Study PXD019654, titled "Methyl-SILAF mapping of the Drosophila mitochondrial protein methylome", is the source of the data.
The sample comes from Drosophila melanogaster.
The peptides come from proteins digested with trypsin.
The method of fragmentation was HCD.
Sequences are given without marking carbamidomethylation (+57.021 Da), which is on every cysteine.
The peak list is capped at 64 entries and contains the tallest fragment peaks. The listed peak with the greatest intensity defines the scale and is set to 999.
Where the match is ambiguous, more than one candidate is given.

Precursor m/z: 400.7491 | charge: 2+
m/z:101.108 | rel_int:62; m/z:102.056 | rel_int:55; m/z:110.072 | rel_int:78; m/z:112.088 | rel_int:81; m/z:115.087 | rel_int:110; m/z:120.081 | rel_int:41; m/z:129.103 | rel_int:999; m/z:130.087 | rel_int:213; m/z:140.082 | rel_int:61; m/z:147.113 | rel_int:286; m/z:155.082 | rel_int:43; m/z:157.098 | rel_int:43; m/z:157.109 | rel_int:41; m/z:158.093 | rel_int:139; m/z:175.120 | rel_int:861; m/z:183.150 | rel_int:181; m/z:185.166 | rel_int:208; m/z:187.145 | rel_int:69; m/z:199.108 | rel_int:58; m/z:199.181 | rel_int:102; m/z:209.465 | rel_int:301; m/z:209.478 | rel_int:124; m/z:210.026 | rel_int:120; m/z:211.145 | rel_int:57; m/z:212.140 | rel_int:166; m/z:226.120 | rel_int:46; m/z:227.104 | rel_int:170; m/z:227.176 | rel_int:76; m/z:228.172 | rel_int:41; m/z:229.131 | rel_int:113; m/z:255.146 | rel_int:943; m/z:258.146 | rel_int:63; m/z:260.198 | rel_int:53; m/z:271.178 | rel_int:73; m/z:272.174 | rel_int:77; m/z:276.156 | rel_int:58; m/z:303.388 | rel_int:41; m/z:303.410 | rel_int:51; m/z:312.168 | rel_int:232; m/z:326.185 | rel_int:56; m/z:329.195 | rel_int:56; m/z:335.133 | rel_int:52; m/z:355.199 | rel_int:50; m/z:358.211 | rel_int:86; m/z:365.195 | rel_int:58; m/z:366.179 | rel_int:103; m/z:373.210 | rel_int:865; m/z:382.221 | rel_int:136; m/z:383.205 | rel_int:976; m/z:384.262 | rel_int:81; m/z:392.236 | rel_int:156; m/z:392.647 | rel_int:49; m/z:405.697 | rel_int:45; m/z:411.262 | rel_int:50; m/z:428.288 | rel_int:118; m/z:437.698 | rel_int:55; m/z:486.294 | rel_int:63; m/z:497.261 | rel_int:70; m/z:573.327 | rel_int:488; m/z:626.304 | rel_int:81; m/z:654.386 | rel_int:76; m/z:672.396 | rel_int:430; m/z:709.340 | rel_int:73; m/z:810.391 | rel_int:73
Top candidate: KVSLPEK
Conf.: 99%
Formula: C36H65N9O11
Calculated monoisotopic mass: 799.4804 Da
Protein: Small ribosomal subunit protein uS7m (mRpS7, Q9VKX4)
Protein positions: 174-180
Taxon: Drosophila melanogaster
Measured neutral mass: 799.484 Da
Residues the ladder does not order: none
Ion assignments:
y(1)-H2O+: 129.10
y(3)+: 373.21
y(5)+: 573.33
y(6)+: 672.40
y(1)+: 147.11
y(1)-NH3+: 130.09
prec-NH3++: 392.24
b(4)+: 428.29
b(6)+: 654.39
y(2)-H2O+: 258.15
y(4)+: 486.29
a(1)+: 101.11
y(2)+: 276.16
b(2)-NH3+: 211.15
imm(E): 102.06
b(4)-NH3+: 411.26
y(3)-H2O+: 355.20
b(2)+: 228.17